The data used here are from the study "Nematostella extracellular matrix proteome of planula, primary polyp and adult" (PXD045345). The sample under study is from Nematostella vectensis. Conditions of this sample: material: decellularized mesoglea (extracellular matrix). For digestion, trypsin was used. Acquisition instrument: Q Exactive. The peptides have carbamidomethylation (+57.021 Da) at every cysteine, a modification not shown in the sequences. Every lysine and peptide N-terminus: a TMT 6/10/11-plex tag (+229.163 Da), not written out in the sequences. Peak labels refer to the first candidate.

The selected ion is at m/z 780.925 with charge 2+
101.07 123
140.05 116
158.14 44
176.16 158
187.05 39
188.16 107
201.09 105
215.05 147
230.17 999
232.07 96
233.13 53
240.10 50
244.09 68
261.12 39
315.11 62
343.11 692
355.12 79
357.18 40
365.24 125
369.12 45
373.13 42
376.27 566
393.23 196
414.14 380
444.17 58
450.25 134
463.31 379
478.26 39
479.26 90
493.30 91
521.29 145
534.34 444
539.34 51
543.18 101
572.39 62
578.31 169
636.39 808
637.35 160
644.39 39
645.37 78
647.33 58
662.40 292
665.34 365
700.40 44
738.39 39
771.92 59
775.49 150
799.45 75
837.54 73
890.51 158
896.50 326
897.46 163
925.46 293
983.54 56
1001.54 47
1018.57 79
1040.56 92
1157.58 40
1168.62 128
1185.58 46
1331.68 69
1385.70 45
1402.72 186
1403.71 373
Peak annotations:
376.27  y1 +K
539.34  y2 +Y
636.39  y3 +P
799.45  y4 +Y
896.50  y5 +P
983.54  y6 +S
1040.56  y7 +G
1168.62  y9 +GA
393.23  b1 +Y
450.25  b2 +G
521.29  b3 +A
578.31  b4 +G
665.34  b5 +S
925.46  b7 +PY
1185.58  b9 +PY
647.33  b5-H2O
365.24  a1
493.30  a3
637.35  a5
897.46  a7
1157.58  a9
771.92  precursor-H2O^2+
230.17  intact tag
Best hit: YGAGSPYPYK - almost certain
Modified residues: only the fixed ones
Formula: C69[13C]8H111N13[15N]2O19
Calculated monoisotopic mass: 1559.8390 Da
Intensity explained: 49%
Bonds covered: 9 of 9
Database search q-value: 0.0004
Organism: Nematostella vectensis
Neutral mass: 1559.835 Da
Residues the ladder does not order: none